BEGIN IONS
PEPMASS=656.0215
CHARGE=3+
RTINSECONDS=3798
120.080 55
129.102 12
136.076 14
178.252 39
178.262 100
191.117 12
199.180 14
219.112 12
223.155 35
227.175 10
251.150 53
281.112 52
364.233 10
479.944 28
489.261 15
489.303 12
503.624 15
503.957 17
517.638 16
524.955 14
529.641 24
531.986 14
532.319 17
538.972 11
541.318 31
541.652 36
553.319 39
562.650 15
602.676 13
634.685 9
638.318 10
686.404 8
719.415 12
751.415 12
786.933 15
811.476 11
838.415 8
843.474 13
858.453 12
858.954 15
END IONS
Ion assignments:
120.08  F immonium
251.15  b2
281.11  y2
223.16  a2
858.95  y14++ M+1
136.08  Y immonium
843.47  b14++
858.45  y14++
751.42  b12++
364.23  b3
634.69  parent-CH4SO+++
Top hit: HLLILRDTKTYM(ox)LAFD [90%]
Modifications: oxidation on M12 | Formula: C90H144N22O25S | Theoretical neutral mass: 1965.0394 Da | Share of listed intensity explained: 33% | Cleavages seen: 4 of 15 | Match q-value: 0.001 | Measured neutral mass: 1965.043 Da | Residues whose order the peaks leave open: H1-L2, I4-M12, L13-A14, F15-D16

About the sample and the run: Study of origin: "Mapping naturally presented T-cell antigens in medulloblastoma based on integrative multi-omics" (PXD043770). Organism(s): Homo sapiens. Conditions of this sample: material: brain tumor tissue; clinical group: medulloblastoma; extract: HLA class II immunoprecipitation (Tü39 and L243). The samples were not digested with a protease. Acquired on Orbitrap Fusion Lumos with HCD.